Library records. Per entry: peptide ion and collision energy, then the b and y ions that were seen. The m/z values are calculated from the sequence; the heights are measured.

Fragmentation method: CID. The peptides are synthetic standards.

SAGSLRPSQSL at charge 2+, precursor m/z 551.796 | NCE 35
159.076|1 [b2] 216.098|2 [b3] 219.134|12 [y2] 286.661|1 [b6++]
303.130|4 [b4] 335.188|1 [b7++] 344.193|7 [y6++] 347.193|2 [y3]
416.214|8 [b5] 434.225|1 [y4] 442.733|11 [b9++] 444.251|1 [y8++]
472.762|30 [y9++] 486.249|40 [b10++] 508.280|3 [y10++] 531.277|99 [y5]
572.315|100 [b6] 669.368|2 [b7] 687.378|29 [y6] 756.400|3 [b8]
800.462|13 [y7] 884.458|27 [b9] 887.495|2 [y8] 944.516|12 [y9]
971.490|2 [b10] 1015.553|1 [y10]

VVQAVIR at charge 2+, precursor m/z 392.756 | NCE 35
175.119|7 [y1] 199.144|34 [b2] 288.203|8 [y2] 293.687|31 [y5++]
327.203|20 [b3] 343.221|5 [y6++] 387.271|7 [y3] 398.240|2 [b4]
458.309|33 [y4] 497.308|5 [b5] 586.367|100 [y5] 610.392|3 [b6]
685.436|3 [y6]

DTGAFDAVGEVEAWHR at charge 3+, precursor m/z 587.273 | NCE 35
175.119|1 [y1] 217.082|6 [b2] 274.103|2 [b3] 285.151|1 [y4++]
312.178|1 [y2] 345.140|5 [b4] 399.206|1 [y6++] 492.209|3 [b5]
492.238|3 [y8++] 498.257|1 [y3] 541.773|3 [y9++] 569.294|28 [y4]
577.291|4 [y10++] 607.236|1 [b6] 634.805|16 [y11++] 678.273|1 [b7]
698.337|1 [y5] 708.339|51 [y12++] 743.857|11 [y13++] 772.368|100 [y14++]
777.341|1 [b8] 797.405|1 [y6] 834.363|1 [b9] 963.405|1 [b10]
983.469|1 [y8] 1062.474|1 [b11] 1082.538|1 [y9] 1191.516|1 [b12]

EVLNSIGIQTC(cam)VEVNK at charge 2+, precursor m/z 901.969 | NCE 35
261.156|4 [y2] 342.202|3 [b3] 360.224|5 [y3] 456.245|8 [b4]
489.240|12 [y8++] 489.267|12 [y4] 543.277|6 [b5] 574.292|1 [y10++]
588.335|6 [y5] 630.834|2 [y11++] 656.361|9 [b6] 674.350|3 [y12++]
713.383|3 [b7] 731.372|10 [y13++] 748.366|11 [y6] 787.914|26 [y14++]
826.467|8 [b8] 837.448|4 [y15++] 849.413|24 [y7] 954.525|4 [b9]
977.472|47 [y8] 1055.573|3 [b10] 1090.556|12 [y9] 1147.578|100 [y10]
1215.604|4 [b11] 1260.662|16 [y11] 1314.672|7 [b12] 1347.694|18 [y12]
1443.715|8 [b13] 1461.737|8 [y13] 1542.783|7 [b14] 1574.821|1 [y14]
1656.826|3 [b15]

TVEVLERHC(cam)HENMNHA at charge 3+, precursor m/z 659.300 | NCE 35
201.123|9 [b2] 227.114|5 [y2] 236.602|1 [y4++] 293.624|1 [y5++]
330.166|9 [b3] 341.157|3 [y3] 358.145|1 [y6++] 414.235|3 [b7++]
426.674|1 [y7++] 429.234|7 [b4] 472.197|2 [y4] 482.764|3 [b8++]
506.690|6 [y8++] 542.318|7 [b5] 562.779|9 [b9++] 575.219|4 [y9++]
586.240|23 [y5] 631.309|16 [b10++] 653.270|35 [y10++] 671.361|2 [b6]
695.830|5 [b11++] 715.283|6 [y6] 717.791|8 [y11++] 752.852|1 [b12++]
774.333|27 [y12++] 818.372|8 [b13++] 823.867|32 [y13++] 827.462|11 [b7]
852.342|9 [y7] 875.393|70 [b14++] 888.389|100 [y14++] 937.923|2 [y15++]
943.923|3 [b15++] 964.521|5 [b8] 1012.372|3 [y8] 1124.552|2 [b9]
1149.431|1 [y9] 1261.611|1 [b10] 1305.532|1 [y10]

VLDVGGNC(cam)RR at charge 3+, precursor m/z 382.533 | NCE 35
166.114|1 [y2++] 175.119|1 [y1] 213.160|10 [b2] 246.129|1 [y3++]
303.150|1 [y4++] 328.187|2 [b3] 331.661|1 [y5++] 360.172|6 [y6++]
409.706|5 [y7++] 427.255|1 [b4] 467.220|100 [y8++] 484.277|1 [b5]
486.240|1 [b9++] 491.251|1 [y3] 523.762|15 [y9++] 541.298|1 [b6]
605.294|1 [y4] 662.315|1 [y5]

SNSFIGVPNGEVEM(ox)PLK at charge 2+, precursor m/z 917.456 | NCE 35
260.197|1 [y2] 289.114|1 [b3] 357.250|2 [y3] 436.183|1 [b4]
504.285|3 [y4] 549.267|3 [b5] 565.282|1 [y10++] 606.288|1 [b6]
614.816|1 [y11++] 633.328|2 [y5] 643.326|2 [y12++] 699.869|1 [y13++]
705.357|15 [b7] 732.396|2 [y6] 773.403|3 [y14++] 802.409|1 [b8]
816.919|2 [y15++] 861.439|1 [y7] 873.940|1 [y16++] 973.474|1 [b10]
1032.503|1 [y9] 1102.516|1 [b11] 1129.556|100 [y10] 1201.585|1 [b12]
1228.624|4 [y11] 1285.646|22 [y12] 1330.627|1 [b13] 1398.730|3 [y13]
1477.663|2 [b14] 1545.798|1 [y14] 1574.716|1 [b15] 1632.830|1 [y15]
1687.800|1 [b16]

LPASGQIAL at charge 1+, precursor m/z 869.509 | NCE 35
282.181|2 [b3] 316.223|1 [y3] 369.213|7 [b4] 426.235|8 [b5]
444.282|1 [y4] 554.293|56 [b6] 588.335|9 [y6] 659.372|7 [y7]
667.377|100 [b7] 738.414|100 [b8] 756.425|35 [y8]

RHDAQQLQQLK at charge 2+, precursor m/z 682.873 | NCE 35
260.197|10 [y2] 294.167|10 [b2] 304.649|1 [b5++] 315.203|1 [y5++]
368.678|11 [b6++] 379.232|1 [y6++] 388.255|6 [y3] 409.194|35 [b3]
425.220|11 [b7++] 443.261|1 [y7++] 480.231|15 [b4] 489.249|36 [b8++]
516.314|6 [y4] 536.293|4 [y9++] 553.279|100 [b9++] 604.823|9 [y10++]
608.290|19 [b5] 609.821|57 [b10++] 629.398|16 [y5] 736.349|26 [b6]
757.457|5 [y6] 849.433|44 [b7] 885.515|5 [y7] 956.552|40 [y8]
977.491|62 [b8] 1071.579|17 [y9] 1105.550|36 [b9] 1208.638|11 [y10]
1218.634|22 [b10]